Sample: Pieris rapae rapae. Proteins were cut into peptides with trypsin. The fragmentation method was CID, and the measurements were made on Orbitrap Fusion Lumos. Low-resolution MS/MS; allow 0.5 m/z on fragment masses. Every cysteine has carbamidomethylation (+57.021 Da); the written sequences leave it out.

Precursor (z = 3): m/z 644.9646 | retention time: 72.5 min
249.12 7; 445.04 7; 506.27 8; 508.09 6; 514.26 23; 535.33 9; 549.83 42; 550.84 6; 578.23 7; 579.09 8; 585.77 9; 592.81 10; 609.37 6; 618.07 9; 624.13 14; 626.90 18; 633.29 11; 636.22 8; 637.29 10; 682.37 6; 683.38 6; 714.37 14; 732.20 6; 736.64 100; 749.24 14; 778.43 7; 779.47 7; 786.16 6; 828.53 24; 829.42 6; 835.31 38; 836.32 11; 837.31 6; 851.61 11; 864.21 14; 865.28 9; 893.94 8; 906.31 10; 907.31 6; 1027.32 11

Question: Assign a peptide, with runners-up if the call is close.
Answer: ACIYAGLDYAGSNAEVMK
Chance of being right: 99%
Close rivals: -

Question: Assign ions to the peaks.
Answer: 506.27 -> y4 | 835.31 -> y8 | 906.31 -> y9 | 535.33 -> y10²⁺ | 592.81 -> y11²⁺ | 851.61 -> y16²⁺ | 508.09 -> b4 | 579.09 -> b5 | 636.22 -> b6 | 749.24 -> b7 | 864.21 -> b8 | 1027.32 -> b9 | 514.26 -> b9²⁺ | 549.83 -> b10²⁺ | 578.23 -> b11²⁺ | 714.37 -> b14²⁺ | 828.53 -> b16²⁺ | 893.94 -> b17²⁺ | 618.07 -> b6-H2O | 865.28 -> b8 M+1 | 907.31 -> y9 M+1

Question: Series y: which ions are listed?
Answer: y4, y8, y9, y10, y11 and y16.

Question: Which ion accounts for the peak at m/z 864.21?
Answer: The identity of the m/z 864.21 peak is b8: the first 8 residues (ACIYAGLD), charge 1+.

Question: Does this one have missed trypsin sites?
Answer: There are none.

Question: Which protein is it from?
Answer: glutamine synthetase (PIBRA_LOCUS12873, A0A9P0U0Q0, Pieris brassicae), residues 204 to 221 (shared; other genes: 2).